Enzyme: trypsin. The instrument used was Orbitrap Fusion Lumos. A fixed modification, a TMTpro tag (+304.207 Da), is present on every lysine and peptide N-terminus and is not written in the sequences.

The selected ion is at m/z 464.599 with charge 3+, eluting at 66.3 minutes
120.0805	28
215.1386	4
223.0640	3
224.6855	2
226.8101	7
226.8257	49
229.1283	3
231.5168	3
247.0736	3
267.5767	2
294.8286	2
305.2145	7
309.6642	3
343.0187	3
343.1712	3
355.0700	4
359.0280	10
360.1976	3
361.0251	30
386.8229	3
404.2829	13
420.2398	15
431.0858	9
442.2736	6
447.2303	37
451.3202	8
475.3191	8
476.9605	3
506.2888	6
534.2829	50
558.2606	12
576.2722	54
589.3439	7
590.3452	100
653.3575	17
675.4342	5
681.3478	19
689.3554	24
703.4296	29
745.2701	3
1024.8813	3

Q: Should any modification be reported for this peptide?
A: The answer is no.

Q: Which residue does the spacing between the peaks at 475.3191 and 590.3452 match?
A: Gap: 115.0261 | Match: aspartate (D) | Residue mass: 115.0269

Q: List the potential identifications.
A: VADILESNAR
Probability correct: 0.99

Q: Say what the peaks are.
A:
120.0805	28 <n/a>
215.1386	4 <n/a>
223.0640	3 <n/a>
224.6855	2 <n/a>
226.8101	7 <n/a>
226.8257	49 <n/a>
229.1283	3 <y2-NH3+>
231.5168	3 <n/a>
247.0736	3 <n/a>
267.5767	2 <n/a>
294.8286	2 <n/a>
305.2145	7 <cleaved tag>
309.6642	3 <n/a>
343.0187	3 <n/a>
343.1712	3 <y3-NH3+>
355.0700	4 <n/a>
359.0280	10 <n/a>
360.1976	3 <y3+>
361.0251	30 <n/a>
386.8229	3 <n/a>
404.2829	13 <b1+>
420.2398	15 <n/a>
431.0858	9 <n/a>
442.2736	6 <n/a>
447.2303	37 <y4+>
451.3202	8 <n/a>
475.3191	8 <b2+>
476.9605	3 <n/a>
506.2888	6 <n/a>
534.2829	50 <n/a>
558.2606	12 <y5-H2O+>
576.2722	54 <y5+>
589.3439	7 <n/a>
590.3452	100 <b3+>
653.3575	17 <n/a>
675.4342	5 <a4+>
681.3478	19 <n/a>
689.3554	24 <y6+>
703.4296	29 <b4+>
745.2701	3 <n/a>
1024.8813	3 <n/a>

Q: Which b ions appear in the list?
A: b1, b2, b3 and b4.

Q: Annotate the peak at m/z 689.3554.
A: The peak at m/z 689.3554 is the ion y6+, which here means the last 6 residues (LESNAR), charge 1+.